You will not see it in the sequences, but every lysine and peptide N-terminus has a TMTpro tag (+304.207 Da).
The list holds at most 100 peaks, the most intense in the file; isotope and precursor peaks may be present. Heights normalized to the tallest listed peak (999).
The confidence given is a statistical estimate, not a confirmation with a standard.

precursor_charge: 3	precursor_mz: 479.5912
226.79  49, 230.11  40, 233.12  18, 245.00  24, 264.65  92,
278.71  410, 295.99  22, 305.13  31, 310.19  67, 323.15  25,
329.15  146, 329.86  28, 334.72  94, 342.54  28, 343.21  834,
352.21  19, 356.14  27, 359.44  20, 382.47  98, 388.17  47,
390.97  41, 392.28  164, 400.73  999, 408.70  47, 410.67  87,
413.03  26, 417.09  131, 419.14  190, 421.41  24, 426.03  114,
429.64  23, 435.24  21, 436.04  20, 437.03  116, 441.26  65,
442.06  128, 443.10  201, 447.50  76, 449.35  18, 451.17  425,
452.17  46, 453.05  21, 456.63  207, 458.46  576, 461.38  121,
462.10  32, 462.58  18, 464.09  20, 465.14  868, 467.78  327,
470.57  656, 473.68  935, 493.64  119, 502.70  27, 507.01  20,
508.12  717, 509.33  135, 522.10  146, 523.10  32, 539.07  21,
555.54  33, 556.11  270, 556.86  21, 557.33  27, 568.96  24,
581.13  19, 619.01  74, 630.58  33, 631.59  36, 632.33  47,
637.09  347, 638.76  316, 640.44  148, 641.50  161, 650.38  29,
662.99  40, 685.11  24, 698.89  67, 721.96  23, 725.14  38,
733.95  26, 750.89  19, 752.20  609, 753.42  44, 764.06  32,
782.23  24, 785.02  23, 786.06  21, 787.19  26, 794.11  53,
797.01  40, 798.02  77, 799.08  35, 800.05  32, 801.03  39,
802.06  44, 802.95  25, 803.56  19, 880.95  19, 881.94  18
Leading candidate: NHEDEGK
Chance of being right: 99%
Modified residues: only the fixed ones
Formula: C48[13C]14H99N13[15N]4O21
Theoretical neutral mass: 1435.7553 Da
Error: -2.4 ppm
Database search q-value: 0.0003
Order not fixed by the main ion series: none
Ions assigned: b2++ 278.71 | b3++ 343.21 | b4++ 400.73 | b1 419.14 | y1 451.17 | y1 isotope 452.17 | b5-NH3++ or b5-H2O++ 456.63 | b5++ 465.14 | precursor-H2O+++ 473.68 | b6++ 493.64 | y2 508.12 | b2-NH3 539.07 | b2 556.11 | y3 637.09 | b3 685.11 | y4 752.20

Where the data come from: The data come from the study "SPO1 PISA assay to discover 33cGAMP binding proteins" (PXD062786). The sample under study is from Bacillus phage SPO1. Experimental condition: material: phage-infected cell lysate; extract: soluble protein after heat treatment (PISA); multiplexed conditions: buffer control, 3′3′-cGAMP 200 µM, 3′3′-cGG 200 µM; heat gradient 48–58 °C. Digested with trypsin. Mass spectrometer Orbitrap Eclipse, fragmentation CID. Expect fragment mass errors of up to 0.5 m/z.